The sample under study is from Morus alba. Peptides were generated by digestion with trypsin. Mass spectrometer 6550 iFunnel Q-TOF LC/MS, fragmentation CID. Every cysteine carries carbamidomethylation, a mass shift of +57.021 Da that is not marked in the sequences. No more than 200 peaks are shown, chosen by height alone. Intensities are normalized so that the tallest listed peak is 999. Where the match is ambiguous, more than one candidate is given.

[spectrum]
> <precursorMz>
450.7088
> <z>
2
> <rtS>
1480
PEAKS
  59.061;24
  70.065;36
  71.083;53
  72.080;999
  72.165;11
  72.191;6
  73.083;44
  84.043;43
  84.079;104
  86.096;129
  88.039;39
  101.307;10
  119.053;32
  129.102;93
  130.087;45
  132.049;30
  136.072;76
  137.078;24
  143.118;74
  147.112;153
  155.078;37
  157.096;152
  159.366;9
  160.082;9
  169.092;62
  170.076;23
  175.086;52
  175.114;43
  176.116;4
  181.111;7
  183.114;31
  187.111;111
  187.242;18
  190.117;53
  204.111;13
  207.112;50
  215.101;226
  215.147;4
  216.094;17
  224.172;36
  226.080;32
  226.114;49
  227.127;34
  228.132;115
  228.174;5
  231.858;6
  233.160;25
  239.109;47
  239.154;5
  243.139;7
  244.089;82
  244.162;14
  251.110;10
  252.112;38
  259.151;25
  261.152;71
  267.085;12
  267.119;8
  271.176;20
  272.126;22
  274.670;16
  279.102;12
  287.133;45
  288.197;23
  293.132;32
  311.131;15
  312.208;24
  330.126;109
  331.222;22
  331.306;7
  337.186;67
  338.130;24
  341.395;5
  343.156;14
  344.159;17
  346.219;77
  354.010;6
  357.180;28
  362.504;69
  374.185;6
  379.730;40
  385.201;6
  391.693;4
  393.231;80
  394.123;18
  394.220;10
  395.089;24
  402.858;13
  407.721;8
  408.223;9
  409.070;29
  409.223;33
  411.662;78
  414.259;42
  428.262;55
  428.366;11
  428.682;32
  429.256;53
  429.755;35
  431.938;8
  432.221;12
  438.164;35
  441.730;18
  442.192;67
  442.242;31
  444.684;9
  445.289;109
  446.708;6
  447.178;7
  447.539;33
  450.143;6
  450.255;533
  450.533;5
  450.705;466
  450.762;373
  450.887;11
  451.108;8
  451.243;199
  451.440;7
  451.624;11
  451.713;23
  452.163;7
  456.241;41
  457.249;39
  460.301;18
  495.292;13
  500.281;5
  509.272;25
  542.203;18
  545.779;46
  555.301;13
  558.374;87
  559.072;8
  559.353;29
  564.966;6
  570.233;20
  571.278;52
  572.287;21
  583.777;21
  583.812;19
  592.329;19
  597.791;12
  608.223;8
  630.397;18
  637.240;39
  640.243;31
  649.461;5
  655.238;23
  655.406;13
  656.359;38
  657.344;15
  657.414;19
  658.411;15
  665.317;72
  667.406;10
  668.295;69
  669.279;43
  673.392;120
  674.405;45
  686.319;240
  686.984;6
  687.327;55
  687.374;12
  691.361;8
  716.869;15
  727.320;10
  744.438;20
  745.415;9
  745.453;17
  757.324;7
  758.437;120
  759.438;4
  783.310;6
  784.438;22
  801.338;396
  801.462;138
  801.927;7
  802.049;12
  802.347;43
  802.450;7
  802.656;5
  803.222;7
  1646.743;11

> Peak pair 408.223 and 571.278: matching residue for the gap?
The separation is 163.055, consistent with tyrosine (Y) at residue mass 163.063.

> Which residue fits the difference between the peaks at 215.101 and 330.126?
The interval measures 115.025 and matches aspartate (D), residue mass 115.027.

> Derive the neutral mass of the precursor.
899.403 Da, found by subtracting 1.00728 from the m/z and multiplying the difference by 2.

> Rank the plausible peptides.
VDDYFNK (confidence 95%)

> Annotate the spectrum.
72.080: immonium V | 73.083: immonium V iso1 | 84.079: immonium K-NH3 | 88.039: immonium D | 129.102: y1-H2O | 130.087: y1-NH3 | 147.112: y1 | 187.111: a2 | 215.101: b2 | 261.152: y2 | 330.126: b3 | 394.123: int DDY | 408.223: y3 | 442.192: p-NH3(2+) | 450.705: p(2+) | 571.278: y4 | 668.295: y5-H2O | 669.279: y5-NH3 | 686.319: y5 | 687.327: y5 iso1 | 801.338: y6

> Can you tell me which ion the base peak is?
Peak m/z 72.080 -> immonium V: the immonium ion of valine.